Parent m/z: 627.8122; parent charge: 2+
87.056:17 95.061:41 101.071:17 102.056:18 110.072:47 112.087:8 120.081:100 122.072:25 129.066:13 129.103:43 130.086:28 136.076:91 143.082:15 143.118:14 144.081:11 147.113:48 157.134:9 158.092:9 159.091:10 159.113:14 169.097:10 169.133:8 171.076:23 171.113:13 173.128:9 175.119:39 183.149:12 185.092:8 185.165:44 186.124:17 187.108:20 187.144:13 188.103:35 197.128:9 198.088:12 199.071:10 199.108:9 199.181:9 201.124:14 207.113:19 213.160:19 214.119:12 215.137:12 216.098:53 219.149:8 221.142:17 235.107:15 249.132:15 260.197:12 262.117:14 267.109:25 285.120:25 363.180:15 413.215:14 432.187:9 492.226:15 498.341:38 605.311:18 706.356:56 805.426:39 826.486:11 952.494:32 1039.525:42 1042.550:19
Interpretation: NTSFVTIEMGR (99%)
Mods: none
Formula: C53H87N15O18S
Error: +1.9 ppm
Explained intensity: 38%
Backbone bonds with an ion: 8 of 10
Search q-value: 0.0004
Measured neutral mass: 1253.610 Da
Explained peaks: a1 = 87.056, immonium E = 102.056, immonium R-NH3 = 112.087, immonium F = 120.081, y1-NH3 = 158.092, y1 = 175.119, a2 = 188.103, b2-H2O = 198.088, b2-NH3 = 199.071, b2 = 216.098, b3-H2O = 285.120, y3 = 363.180, b4-H2O = 432.187, y4 = 492.226, y5 = 605.311, y6 = 706.356, y7 = 805.426, y8 = 952.494, y9 = 1039.525

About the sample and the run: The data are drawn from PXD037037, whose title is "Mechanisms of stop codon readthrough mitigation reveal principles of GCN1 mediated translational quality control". Species in the dataset: Caenorhabditis elegans and Homo sapiens. Enzymatic digestion was performed using trypsin. The fragmentation method was HCD, and the measurements were made on Q Exactive HF.